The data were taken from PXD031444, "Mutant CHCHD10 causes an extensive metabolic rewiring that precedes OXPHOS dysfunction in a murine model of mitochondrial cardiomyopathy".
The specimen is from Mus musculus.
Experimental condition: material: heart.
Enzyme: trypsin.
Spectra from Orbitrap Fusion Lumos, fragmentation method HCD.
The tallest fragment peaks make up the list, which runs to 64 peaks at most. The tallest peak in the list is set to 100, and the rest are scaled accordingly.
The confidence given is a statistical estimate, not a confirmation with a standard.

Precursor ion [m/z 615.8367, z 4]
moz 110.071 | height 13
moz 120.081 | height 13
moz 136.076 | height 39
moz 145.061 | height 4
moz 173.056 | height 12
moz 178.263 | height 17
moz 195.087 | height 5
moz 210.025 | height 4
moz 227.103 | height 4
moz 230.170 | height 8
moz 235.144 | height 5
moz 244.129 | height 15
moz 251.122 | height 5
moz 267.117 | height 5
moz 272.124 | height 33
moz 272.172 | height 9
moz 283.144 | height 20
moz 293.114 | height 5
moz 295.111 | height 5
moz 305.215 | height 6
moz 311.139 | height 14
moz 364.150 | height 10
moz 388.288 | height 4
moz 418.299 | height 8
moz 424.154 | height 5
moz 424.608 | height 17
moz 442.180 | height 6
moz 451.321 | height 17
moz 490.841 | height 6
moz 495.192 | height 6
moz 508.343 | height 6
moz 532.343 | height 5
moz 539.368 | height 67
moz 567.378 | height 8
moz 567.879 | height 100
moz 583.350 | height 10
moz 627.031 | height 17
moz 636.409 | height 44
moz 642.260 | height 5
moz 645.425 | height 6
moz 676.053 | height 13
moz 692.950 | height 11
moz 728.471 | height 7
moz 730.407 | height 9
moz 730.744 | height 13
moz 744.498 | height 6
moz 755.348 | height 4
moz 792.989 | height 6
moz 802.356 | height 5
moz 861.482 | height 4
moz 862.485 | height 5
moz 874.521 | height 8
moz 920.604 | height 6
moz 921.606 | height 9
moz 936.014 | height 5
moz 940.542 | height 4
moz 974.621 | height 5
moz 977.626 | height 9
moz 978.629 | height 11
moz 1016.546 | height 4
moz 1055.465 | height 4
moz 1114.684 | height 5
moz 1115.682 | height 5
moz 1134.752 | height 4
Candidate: DGVYFMYEALHGPPK(tmtpro)K(tmtpro) (secure)
PTMs: a TMTpro tag on K15 and a TMTpro tag on K16 | Formula: C103[13C]14H176N22[15N]4O29S | Calculated monoisotopic mass: 2459.3168 Da | Explained intensity: 76% | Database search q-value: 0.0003 | Taxon: Mus musculus | Observed mass: 2459.318 Da | Order not shown by the fragments: D1-G2, P14-K15
What each peak is: 110.071 imm. H | 120.081 imm. F | 136.076 imm. Y | 145.061 a2 | 173.056 b2 | 195.087 HG internal | 244.129 a3 | 267.117 MY-CO internal | 272.124 b3 | 283.144 YF-CO internal | 293.114 YE internal | 295.111 MY internal | 305.215 whole tag | 311.139 YF internal | 364.150 YEA internal | 424.154 MYE internal | 424.608 y6+++ | 442.180 YFM internal | 451.321 y1 | 490.841 y3++ | 495.192 MYEA internal | 539.368 y4++ | 567.879 y5++ | 583.350 y10+++ | 627.031 y11+++ | 636.409 y6++ | 676.053 y12+++ | 692.950 y7++ | 728.471 y8++ | 730.407 y13+++ | 730.744 y13+++ M+1 | 792.989 y9++ | 874.521 y10++ | 1134.752 y5